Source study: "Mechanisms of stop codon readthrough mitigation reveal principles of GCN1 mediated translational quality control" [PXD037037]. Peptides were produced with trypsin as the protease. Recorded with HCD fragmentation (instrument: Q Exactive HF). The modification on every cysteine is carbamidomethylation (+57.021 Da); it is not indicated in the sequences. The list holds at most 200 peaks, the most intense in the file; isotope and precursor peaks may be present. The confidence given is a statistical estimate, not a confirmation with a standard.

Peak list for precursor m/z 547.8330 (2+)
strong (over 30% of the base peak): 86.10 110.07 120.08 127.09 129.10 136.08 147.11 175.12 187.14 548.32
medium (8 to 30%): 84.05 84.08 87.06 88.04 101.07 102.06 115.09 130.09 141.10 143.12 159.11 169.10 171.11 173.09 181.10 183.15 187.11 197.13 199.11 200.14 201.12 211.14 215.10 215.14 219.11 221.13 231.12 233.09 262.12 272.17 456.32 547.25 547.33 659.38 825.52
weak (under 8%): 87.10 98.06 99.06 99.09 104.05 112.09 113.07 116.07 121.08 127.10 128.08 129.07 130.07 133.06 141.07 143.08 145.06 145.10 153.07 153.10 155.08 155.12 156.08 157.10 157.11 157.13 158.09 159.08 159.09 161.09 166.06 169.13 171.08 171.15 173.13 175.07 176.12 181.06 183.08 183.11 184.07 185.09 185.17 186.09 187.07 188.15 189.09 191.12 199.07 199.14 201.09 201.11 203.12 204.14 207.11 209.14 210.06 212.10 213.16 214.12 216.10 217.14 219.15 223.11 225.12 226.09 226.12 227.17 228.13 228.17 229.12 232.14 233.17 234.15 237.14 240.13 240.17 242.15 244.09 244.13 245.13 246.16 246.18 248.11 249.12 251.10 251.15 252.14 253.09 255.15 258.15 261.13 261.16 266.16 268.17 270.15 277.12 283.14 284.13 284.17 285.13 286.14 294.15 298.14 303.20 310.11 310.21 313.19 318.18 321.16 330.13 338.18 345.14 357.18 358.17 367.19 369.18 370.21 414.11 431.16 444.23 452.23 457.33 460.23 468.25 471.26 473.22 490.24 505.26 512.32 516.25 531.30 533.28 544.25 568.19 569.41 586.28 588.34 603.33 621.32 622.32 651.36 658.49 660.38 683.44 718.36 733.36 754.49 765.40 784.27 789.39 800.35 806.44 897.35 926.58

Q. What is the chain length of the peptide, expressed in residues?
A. It has 11 residues.

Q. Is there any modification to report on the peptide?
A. No reportable modification.

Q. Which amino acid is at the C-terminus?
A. The residue is lysine (K).

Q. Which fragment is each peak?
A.
mz,ion
147.11,y1
246.18,y2
456.32,y4
569.41,y5
683.44,y6
754.49,y7
825.52,y8
926.58,y9
512.32,y10 2+
169.10,b2
270.15,b3
129.10,y1-H2O
130.09,y1-NH3
228.17,y2-H2O
252.14,b3-H2O
622.32,b7-NH3
141.10,a2
242.15,a3
226.12,int. TAA-H2O
244.13,int. TAA
310.21,int. PLV
358.17,int. TAAN
370.21,int. AANI
84.08,immonium K-NH3
86.10,immonium L/I
87.06,immonium N
87.10,immonium L/I isotope

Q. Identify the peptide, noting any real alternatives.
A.
1) APTAANIPLVK (confidence 99%)

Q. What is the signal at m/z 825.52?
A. m/z 825.52 is labelled y8, which refers to the last 8 residues (AANIPLVK), charge 1+.

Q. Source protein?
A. Cohesin subunit scc-3 (scc-3, Q19555, Caenorhabditis elegans), residues 473 to 483.